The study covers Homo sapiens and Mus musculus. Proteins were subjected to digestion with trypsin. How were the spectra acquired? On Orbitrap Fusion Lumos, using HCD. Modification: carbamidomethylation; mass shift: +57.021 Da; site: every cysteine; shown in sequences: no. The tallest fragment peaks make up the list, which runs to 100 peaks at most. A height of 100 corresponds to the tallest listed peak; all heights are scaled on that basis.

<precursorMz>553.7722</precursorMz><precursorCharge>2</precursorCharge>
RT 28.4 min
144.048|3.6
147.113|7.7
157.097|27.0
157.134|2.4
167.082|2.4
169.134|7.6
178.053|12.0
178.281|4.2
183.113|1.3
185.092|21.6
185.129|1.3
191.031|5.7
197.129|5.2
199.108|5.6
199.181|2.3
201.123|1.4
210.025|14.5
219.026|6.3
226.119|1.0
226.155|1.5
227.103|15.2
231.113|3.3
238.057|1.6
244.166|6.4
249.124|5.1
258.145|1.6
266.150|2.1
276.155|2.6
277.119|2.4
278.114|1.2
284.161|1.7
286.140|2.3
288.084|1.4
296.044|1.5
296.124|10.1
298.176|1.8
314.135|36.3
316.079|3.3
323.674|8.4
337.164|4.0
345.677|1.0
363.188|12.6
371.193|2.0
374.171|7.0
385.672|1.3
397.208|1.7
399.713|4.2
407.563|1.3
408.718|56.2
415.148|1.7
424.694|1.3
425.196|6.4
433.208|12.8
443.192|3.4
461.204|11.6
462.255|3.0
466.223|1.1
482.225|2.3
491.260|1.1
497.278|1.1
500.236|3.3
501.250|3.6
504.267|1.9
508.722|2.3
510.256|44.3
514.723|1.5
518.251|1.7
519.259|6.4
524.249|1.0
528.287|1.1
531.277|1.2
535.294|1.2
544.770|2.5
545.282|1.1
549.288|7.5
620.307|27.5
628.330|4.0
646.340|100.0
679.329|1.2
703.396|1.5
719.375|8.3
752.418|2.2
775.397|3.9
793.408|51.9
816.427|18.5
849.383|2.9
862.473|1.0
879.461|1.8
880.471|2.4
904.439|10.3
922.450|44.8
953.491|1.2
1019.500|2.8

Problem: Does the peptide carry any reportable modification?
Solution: Modifications to report: none.

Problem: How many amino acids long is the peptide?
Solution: 10 residues in total.

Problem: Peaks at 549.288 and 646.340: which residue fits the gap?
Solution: The gap equals 97.052 and corresponds to proline (P), which has a residue mass of 97.053.

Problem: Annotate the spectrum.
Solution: y_1 at 147.113 | y_2 at 276.155 | y_3 at 363.188 | y_4 at 462.255 | y_5 at 549.288 | y_6 at 646.340 | y_6(2+) at 323.674 | y_7 at 793.408 | y_7(2+) at 397.208 | y_8 at 922.450 | y_9 at 1019.500 | y_9(2+) at 510.256 | b_2 at 185.092 | b_3 at 314.135 | b_4 at 461.204 | y_2-18 at 258.145 | y_5-18 at 531.277 | y_6-18 at 628.330 | y_7-18 at 775.397 | y_8-18 at 904.439 | y_9-18(2+) at 501.250 | b_2-18 at 167.082 | b_3-18 at 296.124 | b_4-18 at 443.192 | a_2 at 157.097 | a_3 at 286.140 | a_4 at 433.208 | precursor-18(2+) at 544.770 | PE-28 internal at 199.108 | PE internal at 227.103 | EF-28 internal at 249.124 | PSV-18 internal at 266.150 | EF internal at 277.119 | PSV internal at 284.161 | PSVS internal at 371.193 | PEF internal at 374.171 | PSVSE internal at 500.236

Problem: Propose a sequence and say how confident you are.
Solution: {"SPEFPSVSEK": 0.99}

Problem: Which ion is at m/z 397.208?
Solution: The ion at m/z 397.208 is y_7(2+), corresponding to the last 7 residues (FPSVSEK), charge 2+.

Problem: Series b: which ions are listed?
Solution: b2, b3 and b4.

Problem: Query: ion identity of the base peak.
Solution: It is y_6 at m/z 646.340: the last 6 residues (PSVSEK), charge 1+.

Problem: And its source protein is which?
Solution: Zinc finger protein ZFPM2 (ZFPM2, Q8WW38, Homo sapiens), residues 581 to 590 (not unique: other genes encoding it, 1).